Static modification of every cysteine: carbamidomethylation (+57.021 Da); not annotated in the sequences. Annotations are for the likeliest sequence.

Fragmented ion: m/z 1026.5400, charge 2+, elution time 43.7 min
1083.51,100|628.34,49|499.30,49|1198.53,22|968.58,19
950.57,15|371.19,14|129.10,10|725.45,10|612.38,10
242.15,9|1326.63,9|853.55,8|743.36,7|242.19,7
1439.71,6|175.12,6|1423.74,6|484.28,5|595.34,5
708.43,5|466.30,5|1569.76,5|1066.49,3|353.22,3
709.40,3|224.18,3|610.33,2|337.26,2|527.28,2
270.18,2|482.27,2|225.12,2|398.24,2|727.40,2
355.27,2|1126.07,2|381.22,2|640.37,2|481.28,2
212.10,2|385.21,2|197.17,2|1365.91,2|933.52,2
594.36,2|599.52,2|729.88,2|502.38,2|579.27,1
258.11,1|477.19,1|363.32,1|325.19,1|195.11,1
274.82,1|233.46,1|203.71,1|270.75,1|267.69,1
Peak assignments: 175.12 -> y1+ +R, 499.30 -> y4+ +PNI, 628.34 -> y5+ +E, 743.36 -> y6+ +D, 1083.51 -> y9+ +PNE, 1198.53 -> y10+ +D, 1326.63 -> y11+ +K, 1439.71 -> y12+ +L, 242.19 -> b2+ +LK, 355.27 -> b3+ +L, 612.38 -> b5+ +QE, 725.45 -> b6+ +L, 853.55 -> b7+ +K, 968.58 -> b8+ +D, 1423.74 -> b12+, 482.27 -> y4-NH3+, 610.33 -> y5-H2O+, 1066.49 -> y9-NH3+, 224.18 -> b2-H2O+, 337.26 -> b3-H2O+, 466.30 -> b4-NH3+, 594.36 -> b5-H2O+, 595.34 -> b5-NH3+, 708.43 -> b6-NH3+, 950.57 -> b8-H2O+, 212.10 -> int. PN, 242.15 -> int. LQ, 258.11 -> int. QE, 325.19 -> int. PNI, 371.19 -> int. LQE, 484.28 -> int. LQEL
Possible identities:
* LKLQELKDPNEDEPNIR picked at isotope +1 (confidence 0.90)
Elemental formula: C88H147N25O31
Calculated mass: 2050.0695 Da
Bonds covered: 10 of 16
Source protein: Differentially expressed in FDCP 8 homolog (DEF8, Q6ZN54)
Protein positions: 179-195
Precursor neutral mass: 2051.065 Da (M+1 peak)

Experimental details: The sample was obtained from Homo sapiens. Digestion of the proteins employed trypsin. For these spectra the fragmentation method was HCD.